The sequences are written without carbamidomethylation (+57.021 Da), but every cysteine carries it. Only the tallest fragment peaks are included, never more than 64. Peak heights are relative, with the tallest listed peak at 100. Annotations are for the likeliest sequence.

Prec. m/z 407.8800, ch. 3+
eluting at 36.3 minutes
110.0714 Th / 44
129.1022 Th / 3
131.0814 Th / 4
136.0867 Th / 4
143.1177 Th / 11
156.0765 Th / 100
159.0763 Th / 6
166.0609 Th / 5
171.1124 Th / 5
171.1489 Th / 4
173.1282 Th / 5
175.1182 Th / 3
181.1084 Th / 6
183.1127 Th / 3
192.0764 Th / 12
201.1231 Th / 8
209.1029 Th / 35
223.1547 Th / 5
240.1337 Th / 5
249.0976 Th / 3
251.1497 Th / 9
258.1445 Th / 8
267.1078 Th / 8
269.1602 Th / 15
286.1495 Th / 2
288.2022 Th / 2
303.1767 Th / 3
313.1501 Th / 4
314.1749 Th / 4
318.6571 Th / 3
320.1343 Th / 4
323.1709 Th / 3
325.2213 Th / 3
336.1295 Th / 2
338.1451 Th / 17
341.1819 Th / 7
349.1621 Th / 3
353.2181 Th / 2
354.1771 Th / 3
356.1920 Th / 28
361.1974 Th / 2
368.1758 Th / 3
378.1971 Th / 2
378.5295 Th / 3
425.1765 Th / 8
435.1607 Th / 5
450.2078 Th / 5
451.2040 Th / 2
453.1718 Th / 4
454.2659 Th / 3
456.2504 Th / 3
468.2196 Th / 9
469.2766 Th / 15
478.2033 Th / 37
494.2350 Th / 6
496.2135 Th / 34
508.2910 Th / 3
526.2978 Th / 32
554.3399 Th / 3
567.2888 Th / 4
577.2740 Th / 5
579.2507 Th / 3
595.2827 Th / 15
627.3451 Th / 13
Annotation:
110.0714 → imm(H)
131.0814 → SA-28 internal
143.1177 → AV-28 internal
156.0765 → y1
159.0763 → SA internal
171.1124 → AV internal
173.1282 → VT-28 internal
181.1084 → a2
183.1127 → VT-18 internal
201.1231 → VT internal
209.1029 → b2
240.1337 → SAV-18 internal
249.0976 → HE-18 internal
251.1497 → y2-18
258.1445 → SAV internal
267.1078 → HE internal
269.1602 → y2
314.1749 → y6^2+
320.1343 → b3-18
338.1451 → b3
356.1920 → y3
368.1758 → b8-18^2+
425.1765 → b4
468.2196 → a5
469.2766 → y4
478.2033 → b5-18
496.2135 → b5
508.2910 → y5-18
526.2978 → y5
567.2888 → a6
577.2740 → b6-18
595.2827 → b6
627.3451 → y6
Ranking:
1. AHESAVTGLSLH: confident, 99%
Modifications: none | Molecular formula: C52H84N16O18 | Intensity explained: 82% | Bonds covered: 10 of 11 | Protein: Pre-mRNA-processing factor 19 (PRPF19, Q9UMS4) | Protein positions: 304-315 | Organism: Homo sapiens | Stretches of unproven order: A1-H2

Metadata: Organism of origin: Homo sapiens. MS/MS fragmentation: HCD.